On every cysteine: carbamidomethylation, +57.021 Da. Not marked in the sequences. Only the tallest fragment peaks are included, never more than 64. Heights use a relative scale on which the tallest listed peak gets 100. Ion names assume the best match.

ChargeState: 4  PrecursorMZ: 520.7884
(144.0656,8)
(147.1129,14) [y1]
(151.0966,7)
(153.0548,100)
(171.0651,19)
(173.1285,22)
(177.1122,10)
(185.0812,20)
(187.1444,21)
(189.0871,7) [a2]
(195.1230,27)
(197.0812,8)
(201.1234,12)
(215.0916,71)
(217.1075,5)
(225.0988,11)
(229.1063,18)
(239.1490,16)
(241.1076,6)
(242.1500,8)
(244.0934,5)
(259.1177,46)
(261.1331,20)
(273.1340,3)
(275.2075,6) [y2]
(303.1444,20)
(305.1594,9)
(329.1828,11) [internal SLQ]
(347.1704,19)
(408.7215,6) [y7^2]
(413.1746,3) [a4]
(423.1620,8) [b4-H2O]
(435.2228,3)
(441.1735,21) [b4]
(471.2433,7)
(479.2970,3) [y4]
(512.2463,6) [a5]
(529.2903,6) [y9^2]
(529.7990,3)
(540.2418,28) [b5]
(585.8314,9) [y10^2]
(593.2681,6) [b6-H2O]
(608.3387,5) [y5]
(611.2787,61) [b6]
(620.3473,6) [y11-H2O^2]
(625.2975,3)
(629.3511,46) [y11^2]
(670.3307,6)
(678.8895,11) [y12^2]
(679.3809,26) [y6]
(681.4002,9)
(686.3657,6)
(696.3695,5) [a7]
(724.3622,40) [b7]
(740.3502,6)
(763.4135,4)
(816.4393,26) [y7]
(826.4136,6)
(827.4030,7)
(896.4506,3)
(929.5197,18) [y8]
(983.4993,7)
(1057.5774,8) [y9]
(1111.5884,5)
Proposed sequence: DTSHVALVSLQLHAEGFKK
Assignment confidence: 0.99
Also possible: n/a
PTMs: none
Chemical formula: C93H150N26O28
Precursor error: +6.3 ppm
Intensity explained: 40%
Neutral mass: 2079.124 Da
Specificity: one end was not made by the enzyme
Order not fixed by the main ion series: D1-H4, G16-F17

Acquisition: Proteolytic enzyme: trypsin. Tandem mass spectra were obtained on Q Exactive.